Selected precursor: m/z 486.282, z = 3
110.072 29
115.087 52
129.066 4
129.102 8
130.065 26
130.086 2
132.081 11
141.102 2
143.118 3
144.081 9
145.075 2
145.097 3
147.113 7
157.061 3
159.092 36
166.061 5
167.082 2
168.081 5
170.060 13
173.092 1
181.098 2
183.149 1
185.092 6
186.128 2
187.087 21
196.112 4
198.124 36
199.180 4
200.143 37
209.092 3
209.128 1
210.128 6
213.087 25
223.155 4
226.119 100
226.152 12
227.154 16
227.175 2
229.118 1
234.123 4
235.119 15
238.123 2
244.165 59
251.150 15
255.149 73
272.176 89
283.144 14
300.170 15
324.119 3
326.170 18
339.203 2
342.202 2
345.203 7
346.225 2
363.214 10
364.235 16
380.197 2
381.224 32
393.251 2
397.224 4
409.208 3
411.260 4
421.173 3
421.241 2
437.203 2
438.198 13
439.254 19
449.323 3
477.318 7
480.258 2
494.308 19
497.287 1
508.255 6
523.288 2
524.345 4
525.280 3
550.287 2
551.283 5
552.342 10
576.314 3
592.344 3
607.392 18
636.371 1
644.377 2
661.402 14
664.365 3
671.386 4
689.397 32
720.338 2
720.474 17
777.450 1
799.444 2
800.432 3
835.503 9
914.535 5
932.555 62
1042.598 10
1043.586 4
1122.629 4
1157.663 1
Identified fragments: [(147.113, "y1 +K"), (244.165, "y2 +P"), (381.224, "y3 +H"), (494.308, "y4 +I"), (607.392, "y5 +L"), (720.474, "y6 +L"), (835.503, "y7 +D"), (932.555, "y8 +P"), (1157.663, "y10 +PQ"), (300.170, "b2 +WL"), (397.224, "b3 +P"), (525.280, "b4 +Q"), (129.102, "y1-H2O"), (130.086, "y1-NH3"), (363.214, "y3-H2O"), (1042.598, "y9-H2O"), (1043.586, "y9-NH3"), (508.255, "b4-NH3"), (720.338, "b6-NH3"), (272.176, "a2"), (497.287, "a4"), (326.170, "internal PDL"), (339.203, "internal LPQ"), (342.202, "internal DLL"), (364.235, "internal LIH"), (438.198, "internal PQPD"), (439.254, "internal PDLL"), (477.318, "internal LLIH"), (551.283, "internal PQPDL"), (552.342, "internal PDLLI"), (664.365, "internal PQPDLL"), (689.397, "internal PDLLIH"), (110.072, "H immonium"), (159.092, "W immonium")]
Leading candidate: WLPQPDLLIHPK
How sure: 0.99
Other candidates: none in contention
Mods: none
Calculated monoisotopic mass: 1455.8238 Da
Backbone bonds with an ion: 10 of 11
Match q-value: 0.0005
Stretches of unproven order: W1-L2

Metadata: The study's record names Spodoptera frugiperda and Trichoplusia ni. Protein cleavage by trypsin. These are deconvoluted peaks, so an ion of higher charge, the precursor included, can appear at its 1+ m/z.